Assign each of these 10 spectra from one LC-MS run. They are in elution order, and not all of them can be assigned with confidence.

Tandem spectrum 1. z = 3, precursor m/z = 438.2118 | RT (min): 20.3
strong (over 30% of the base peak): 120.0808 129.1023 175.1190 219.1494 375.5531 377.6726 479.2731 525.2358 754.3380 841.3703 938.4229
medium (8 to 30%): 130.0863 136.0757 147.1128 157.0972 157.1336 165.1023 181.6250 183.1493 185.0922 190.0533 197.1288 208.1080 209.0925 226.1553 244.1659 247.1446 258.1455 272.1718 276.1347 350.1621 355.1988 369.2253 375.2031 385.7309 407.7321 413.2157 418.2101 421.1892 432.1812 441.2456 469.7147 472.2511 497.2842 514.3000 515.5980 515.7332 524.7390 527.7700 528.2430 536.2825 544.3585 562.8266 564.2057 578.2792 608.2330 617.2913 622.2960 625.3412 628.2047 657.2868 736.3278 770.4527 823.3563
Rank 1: VFQPSPEDHEK
Conf.: 99%
Other candidates: none in contention
Molecular formula: C58H85N15O20 | Precursor mass error: +3.1 ppm | Protein's organism: Cricetulus griseus | Observed mass: 1311.614 Da
Fragment assignments: {"120.0808": "imm. F", "754.3380": "y6", "219.1494": "a2", "129.1023": "y1-H2O", "377.6726": "y6^2", "525.2358": "y9-NH3^2", "841.3703": "y7", "938.4229": "y8", "185.0922": "internal PS", "157.0972": "internal PS-CO", "524.7390": "y9-H2O^2", "147.1128": "y1", "469.7147": "y8^2", "413.2157": "y3", "276.1347": "internal FQ", "421.1892": "y7^2", "247.1446": "b2", "130.0863": "y1-NH3", "528.2430": "y4", "608.2330": "internal PEDHE", "258.1455": "y2-H2O", "472.2511": "b4", "375.2031": "b3", "657.2868": "y5", "736.3278": "y6-H2O", "823.3563": "y7-H2O"}
Another precursor seems to contribute: RPPQPIQQPPR, 3+, precursor 438.59. Ions: y1 175.1190, y2 272.1718, y3 369.2253, b4 479.2731, y4 497.2842, y5 625.3412

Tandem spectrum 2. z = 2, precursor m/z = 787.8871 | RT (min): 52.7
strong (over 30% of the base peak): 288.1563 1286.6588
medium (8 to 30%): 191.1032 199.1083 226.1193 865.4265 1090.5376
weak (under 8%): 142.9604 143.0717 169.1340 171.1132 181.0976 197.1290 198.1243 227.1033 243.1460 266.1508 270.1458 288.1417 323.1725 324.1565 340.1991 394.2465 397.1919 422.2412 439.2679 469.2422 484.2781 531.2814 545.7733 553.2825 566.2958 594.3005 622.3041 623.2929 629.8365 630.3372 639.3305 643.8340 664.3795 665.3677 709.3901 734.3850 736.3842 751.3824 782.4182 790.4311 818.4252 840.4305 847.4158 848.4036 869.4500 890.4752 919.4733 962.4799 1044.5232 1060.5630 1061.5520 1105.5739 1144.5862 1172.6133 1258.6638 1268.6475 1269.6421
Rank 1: SAMPFTASPAPSSAPR
Conf.: 60%
Other candidates: another sequence or form - 40%
Observed mass: 1573.760 Da
Fragment assignments: {"782.4182": "y8", "869.4500": "y9", "1268.6475": "y13-NH3"}

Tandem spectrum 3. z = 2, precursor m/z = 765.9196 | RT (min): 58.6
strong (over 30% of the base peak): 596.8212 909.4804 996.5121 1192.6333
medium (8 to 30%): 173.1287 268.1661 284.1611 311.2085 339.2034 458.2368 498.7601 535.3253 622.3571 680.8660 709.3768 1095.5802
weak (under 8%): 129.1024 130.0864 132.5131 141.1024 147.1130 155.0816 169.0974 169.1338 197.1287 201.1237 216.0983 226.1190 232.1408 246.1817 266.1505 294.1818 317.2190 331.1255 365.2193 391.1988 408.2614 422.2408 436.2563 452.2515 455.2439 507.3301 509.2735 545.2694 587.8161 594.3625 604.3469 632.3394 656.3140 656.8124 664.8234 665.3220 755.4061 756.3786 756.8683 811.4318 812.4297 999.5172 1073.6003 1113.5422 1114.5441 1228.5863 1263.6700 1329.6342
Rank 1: LGPAPVSPGPLSPEGR
Conf.: 99%
Other candidates: none in contention
Molecular formula: C68H111N19O21 | Precursor mass error: +2.9 ppm | Protein's organism: Cricetulus griseus | Observed mass: 1529.825 Da
Fragment assignments: {"1192.6333": "y12", "909.4804": "y9", "596.8212": "y12^2", "996.5121": "y10", "311.2085": "a4", "680.8660": "y14^2", "268.1661": "b3", "339.2034": "b4", "709.3768": "y15^2", "284.1611": "internal PVS", "458.2368": "y4", "498.7601": "y10^2", "173.1287": "internal LS-CO", "535.3253": "b6", "1095.5802": "y11", "622.3571": "b7", "226.1190": "internal GPA", "812.4297": "y8", "1263.6700": "y13", "455.2439": "y9^2", "197.1287": "internal PV", "545.2694": "y5", "755.4061": "y7", "169.0974": "internal PA", "232.1408": "y2", "169.1338": "internal PV-CO", "201.1237": "internal LS", "507.3301": "a6", "604.3469": "b7-H2O", "594.3625": "a7", "365.2193": "internal PAPV", "452.2515": "internal PAPVS", "436.2563": "b5", "1073.6003": "b12", "141.1024": "internal PA-CO", "632.3394": "y13^2", "587.8161": "y12-H2O^2", "266.1505": "internal PAP", "408.2614": "a5", "155.0816": "internal GP"}

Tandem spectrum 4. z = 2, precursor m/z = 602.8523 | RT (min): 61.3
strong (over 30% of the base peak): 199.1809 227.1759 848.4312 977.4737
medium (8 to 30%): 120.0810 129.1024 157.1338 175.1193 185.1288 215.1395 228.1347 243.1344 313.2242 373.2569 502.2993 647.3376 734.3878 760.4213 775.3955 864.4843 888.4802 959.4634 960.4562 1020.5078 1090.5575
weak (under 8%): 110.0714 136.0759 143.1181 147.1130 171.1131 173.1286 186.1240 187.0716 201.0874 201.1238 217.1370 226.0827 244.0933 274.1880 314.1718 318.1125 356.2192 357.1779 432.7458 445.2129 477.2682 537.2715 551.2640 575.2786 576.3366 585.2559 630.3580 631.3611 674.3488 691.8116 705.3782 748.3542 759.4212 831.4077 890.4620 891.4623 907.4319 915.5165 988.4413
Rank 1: VAGIPLAYSSVK
Conf.: 90%
Other candidates: none in contention
Molecular formula: C56H93N13O16 | Precursor mass error: +3.1 ppm | Observed mass: 1203.690 Da
Fragment assignments: {"864.4843": "y8", "228.1347": "b3", "129.1024": "y1-H2O", "136.0759": "imm. Y", "147.1130": "y1", "143.1181": "a2", "171.1131": "b2", "432.7458": "y8^2"}
Another precursor seems to contribute: LLENMTEVVR, 2+, precursor 602.33. Ions: y1 175.1193, b2 227.1759, y2 274.1880, b3 356.2192, y3 373.2569, y4 502.2993, y6 734.3878, y7 848.4312, y8 977.4737, y9 1090.5575

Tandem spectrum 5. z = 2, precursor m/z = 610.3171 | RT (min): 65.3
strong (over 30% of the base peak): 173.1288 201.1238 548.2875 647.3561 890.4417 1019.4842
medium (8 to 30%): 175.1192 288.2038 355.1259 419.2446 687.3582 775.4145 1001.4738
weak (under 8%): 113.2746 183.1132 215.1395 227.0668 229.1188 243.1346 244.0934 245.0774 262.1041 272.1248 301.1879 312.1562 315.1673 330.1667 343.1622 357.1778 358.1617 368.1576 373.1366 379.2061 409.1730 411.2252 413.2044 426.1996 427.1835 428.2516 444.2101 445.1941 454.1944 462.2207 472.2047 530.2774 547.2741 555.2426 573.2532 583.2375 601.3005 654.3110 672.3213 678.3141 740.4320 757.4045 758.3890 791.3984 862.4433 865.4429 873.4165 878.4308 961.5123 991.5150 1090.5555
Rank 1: VELSLMGDEVK
Conf.: 90%
Other candidates: none in contention
Molecular formula: C52H90N12O19S | Precursor mass error: +2.5 ppm | Observed mass: 1218.620 Da
Fragment assignments: {"201.1238": "a2", "229.1188": "b2", "991.5150": "y9", "878.4308": "y8", "678.3141": "y6", "791.3984": "y7", "547.2741": "y5", "411.2252": "b4-H2O"}
Another precursor seems to contribute: SLEDQVEMLR, 2+, precursor 610.31. Ions: y1 175.1192, y2 288.2038, b3 330.1667, y3 419.2446, b4 445.1941, y4 548.2875, b5 573.2532, y5 647.3561, b6 672.3213, y6 775.4145, y7 890.4417, y8 1019.4842

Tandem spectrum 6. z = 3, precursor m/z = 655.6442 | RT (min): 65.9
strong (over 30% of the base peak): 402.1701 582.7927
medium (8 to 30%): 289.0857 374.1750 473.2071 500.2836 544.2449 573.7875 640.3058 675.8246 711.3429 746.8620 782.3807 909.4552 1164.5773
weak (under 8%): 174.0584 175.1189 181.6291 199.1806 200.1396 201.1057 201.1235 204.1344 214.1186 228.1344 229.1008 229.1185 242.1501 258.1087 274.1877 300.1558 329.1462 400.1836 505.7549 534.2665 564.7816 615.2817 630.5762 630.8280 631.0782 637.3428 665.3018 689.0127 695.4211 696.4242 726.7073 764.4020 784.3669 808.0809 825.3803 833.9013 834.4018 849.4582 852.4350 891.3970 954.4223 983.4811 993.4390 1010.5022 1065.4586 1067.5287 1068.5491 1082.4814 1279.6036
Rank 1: (+42.01)-MDLAAAADPGTGSQHPEVR
Conf.: 99%
Other candidates: none in contention
Molecular formula: C81H129N25O30S | Precursor mass error: +2.5 ppm | Observed mass: 1963.911 Da
Fragment assignments: {"582.7927": "y11^2", "402.1701": "b3", "473.2071": "b4", "1164.5773": "y11", "500.2836": "y4", "746.8620": "y15^2", "711.3429": "y14^2", "289.0857": "b2", "374.1750": "a3", "640.3058": "y12^2", "544.2449": "b5", "675.8246": "y13^2", "782.3807": "y16^2", "573.7875": "y11-H2O^2", "909.4552": "y8", "637.3428": "y5", "174.0584": "b1", "274.1877": "y2", "1067.5287": "y10", "201.1235": "internal DL-CO", "175.1189": "y1", "534.2665": "y10^2", "1010.5022": "y9", "258.1087": "internal AAD", "229.1185": "internal DL", "329.1462": "internal AAAD", "214.1186": "internal AAA", "505.7549": "y9^2", "615.2817": "b6", "852.4350": "y7", "300.1558": "internal DLA", "1279.6036": "y12", "400.1836": "internal PGTGS"}

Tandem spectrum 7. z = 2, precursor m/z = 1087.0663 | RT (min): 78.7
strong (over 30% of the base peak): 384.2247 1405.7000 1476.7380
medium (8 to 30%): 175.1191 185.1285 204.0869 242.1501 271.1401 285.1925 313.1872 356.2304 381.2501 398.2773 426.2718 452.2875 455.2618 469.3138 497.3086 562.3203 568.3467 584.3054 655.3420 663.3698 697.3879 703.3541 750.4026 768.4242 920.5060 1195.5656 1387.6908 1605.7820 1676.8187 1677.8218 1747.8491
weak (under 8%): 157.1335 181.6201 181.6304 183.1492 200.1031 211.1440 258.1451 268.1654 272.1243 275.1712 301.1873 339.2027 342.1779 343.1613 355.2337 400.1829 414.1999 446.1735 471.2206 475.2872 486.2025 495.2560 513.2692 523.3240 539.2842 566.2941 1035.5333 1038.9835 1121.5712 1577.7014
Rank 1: AILGAAAEAPLC(+57.02)DGLSTSSLQK
Conf.: 98%
Other candidates: none in contention
Molecular formula: C92H157N25O33S | Precursor mass error: +3.9 ppm | Observed mass: 2172.118 Da
Fragment assignments: {"1405.7000": "y13", "1476.7380": "y14", "920.5060": "y9", "313.1872": "internal LGAA", "1677.8218": "y16 13C", "750.4026": "y7", "1605.7820": "y15", "697.3879": "b8", "1676.8187": "y16", "497.3086": "b6", "568.3467": "b7", "426.2718": "b5", "242.1501": "internal LQ", "271.1401": "internal GAAA", "1195.5656": "y11", "398.2773": "a5", "185.1285": "b2", "1747.8491": "y17", "1387.6908": "y13-H2O", "469.3138": "a6", "703.3541": "y13^2", "663.3698": "y6", "768.4242": "b9", "562.3203": "y5", "183.1492": "internal PL-CO", "157.1335": "a2", "1035.5333": "y10", "200.1031": "internal GAA", "355.2337": "b4", "486.2025": "internal PLC(+57.02)D", "272.1243": "internal AAE", "211.1440": "internal PL", "343.1613": "internal AAAE", "475.2872": "y4", "258.1451": "y2-NH3", "275.1712": "y2", "446.1735": "internal LC(+57.02)DG"}

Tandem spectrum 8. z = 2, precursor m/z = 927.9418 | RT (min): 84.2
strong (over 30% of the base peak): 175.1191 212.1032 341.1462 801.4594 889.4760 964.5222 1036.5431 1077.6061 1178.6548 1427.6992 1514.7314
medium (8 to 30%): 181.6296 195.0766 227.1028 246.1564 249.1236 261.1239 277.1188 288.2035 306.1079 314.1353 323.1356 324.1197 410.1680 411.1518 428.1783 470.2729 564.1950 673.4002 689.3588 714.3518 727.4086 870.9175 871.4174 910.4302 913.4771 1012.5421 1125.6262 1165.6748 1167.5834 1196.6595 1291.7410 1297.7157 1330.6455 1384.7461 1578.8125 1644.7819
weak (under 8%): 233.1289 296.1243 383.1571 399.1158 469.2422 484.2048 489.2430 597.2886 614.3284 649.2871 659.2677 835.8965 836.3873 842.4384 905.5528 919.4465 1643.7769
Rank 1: NPESPYMFSLSLNEAR
Conf.: 99%
Other candidates: none in contention
Molecular formula: C81H123N21O27S | Precursor mass error: +3.9 ppm | Protein's organism: Cricetulus griseus | Observed mass: 1853.869 Da
Fragment assignments: {"1427.6992": "y12", "1036.5431": "y9", "1514.7314": "y13", "212.1032": "b2", "889.4760": "y8", "341.1462": "b3", "175.1191": "y1", "428.1783": "b4", "411.1518": "b4-NH3", "1167.5834": "y10", "324.1197": "b3-NH3", "689.3588": "y6", "314.1353": "internal PES", "195.0766": "b2-NH3", "323.1356": "b3-H2O", "410.1680": "b4-H2O", "871.4174": "y15^2 13C", "1330.6455": "y11", "714.3518": "y12^2", "1644.7819": "y14 13C", "246.1564": "y2", "227.1028": "internal PE", "870.9175": "y15^2", "261.1239": "internal PY", "296.1243": "internal PES-H2O", "489.2430": "y4", "1643.7769": "y14", "233.1289": "internal PY-CO"}

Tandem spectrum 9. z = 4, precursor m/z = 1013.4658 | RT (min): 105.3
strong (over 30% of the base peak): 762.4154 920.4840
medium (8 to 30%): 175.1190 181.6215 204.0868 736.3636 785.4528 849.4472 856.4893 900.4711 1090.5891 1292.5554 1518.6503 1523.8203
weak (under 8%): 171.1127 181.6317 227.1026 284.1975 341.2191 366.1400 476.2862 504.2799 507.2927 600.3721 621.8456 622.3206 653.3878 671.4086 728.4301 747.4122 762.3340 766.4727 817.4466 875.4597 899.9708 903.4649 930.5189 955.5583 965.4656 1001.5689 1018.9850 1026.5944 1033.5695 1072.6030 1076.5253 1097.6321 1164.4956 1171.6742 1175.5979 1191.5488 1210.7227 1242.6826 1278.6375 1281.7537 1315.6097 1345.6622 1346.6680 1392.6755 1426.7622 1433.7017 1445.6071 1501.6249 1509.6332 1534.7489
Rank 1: GILGYTEDQVVSC(+57.02)DFNSDSHSSTFDAGAGIALNDNFVK
Conf.: 90%
Other candidates: none in contention
Molecular formula: C174H260N46O64S | Precursor mass error: +2.9 ppm | Observed mass: 4049.834 Da
Fragment assignments: {"920.4840": "y8", "849.4472": "y7", "736.3636": "y6", "1090.5891": "y10", "1175.5979": "b11", "1076.5253": "b10", "341.2191": "b4", "171.1127": "b2", "1033.5695": "y9", "476.2862": "a5", "622.3206": "y5", "284.1975": "b3", "504.2799": "b5", "1445.6071": "b27^2", "1534.7489": "y15-NH3", "1509.6332": "b29^2", "507.2927": "y4", "903.4649": "y8-NH3"}
Another precursor seems to contribute: LVQIEYALAAVAGGAPSVGIK, 2+, precursor 1014.08. Ions: y6 600.3721, y7 671.4086, y8 728.4301, y9 785.4528, b7 817.4466, y10 856.4893, y11 955.5583, b9 1001.5689, y12 1026.5944, b10 1072.6030, y13 1097.6321, b11 1171.6742, y14 1210.7227, y15 1281.7537

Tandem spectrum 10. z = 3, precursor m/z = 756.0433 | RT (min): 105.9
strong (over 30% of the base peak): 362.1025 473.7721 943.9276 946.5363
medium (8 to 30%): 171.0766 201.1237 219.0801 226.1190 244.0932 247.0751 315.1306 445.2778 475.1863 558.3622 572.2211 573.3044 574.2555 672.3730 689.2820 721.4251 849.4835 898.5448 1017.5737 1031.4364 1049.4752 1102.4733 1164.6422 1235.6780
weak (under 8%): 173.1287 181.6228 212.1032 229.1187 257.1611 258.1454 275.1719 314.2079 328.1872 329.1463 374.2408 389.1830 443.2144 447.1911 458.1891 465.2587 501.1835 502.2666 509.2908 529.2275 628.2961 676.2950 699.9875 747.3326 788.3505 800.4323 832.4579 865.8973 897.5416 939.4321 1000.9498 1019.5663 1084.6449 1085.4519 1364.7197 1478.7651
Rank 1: DMDLVDVNEAFAPQYLAVQK
Conf.: 99%
Other candidates: none in contention
Molecular formula: C101H156N24O33S | Precursor mass error: +4.1 ppm | Observed mass: 2265.108 Da
Fragment assignments: {"946.5363": "y8", "362.1025": "b3", "473.7721": "y8^2", "1017.5737": "y9", "219.0801": "a2", "1164.6422": "y10", "721.4251": "y6", "475.1863": "b4", "247.0751": "b2", "445.2778": "y4", "574.2555": "b5", "226.1190": "internal PQ", "1235.6780": "y11", "672.3730": "internal PQYLAV", "1102.4733": "b10", "573.3044": "internal PQYLA", "201.1237": "internal DL-CO", "244.0932": "internal NE", "1031.4364": "b9", "315.1306": "internal NEA", "689.2820": "b6", "849.4835": "y7", "558.3622": "y5", "509.2908": "y9^2", "389.1830": "internal PQY", "458.1891": "internal DVNE", "788.3505": "b7", "374.2408": "y3", "447.1911": "a4", "275.1719": "y2", "502.2666": "internal PQYL", "443.2144": "internal DLVD", "328.1872": "internal DLV", "229.1187": "internal DL", "258.1454": "y2-NH3", "465.2587": "y8-NH3^2", "1085.4519": "b10-NH3", "329.1463": "internal DVN", "1478.7651": "y13", "1364.7197": "y12", "832.4579": "y7-NH3", "257.1611": "y2-H2O"}

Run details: Sample: Cricetulus griseus. Sample details: strain: CHO-K1GS (non-antibody producing); material: cell pellet; medium: CD FortiCHO with 4 mM L-glutamine; treatment: cycloheximide before harvest; dose: 100 µg/ml for 5 min; time: 96 h (exponential phase). Protease for the digest: trypsin. Instrument = Orbitrap Eclipse; fragmentation = HCD.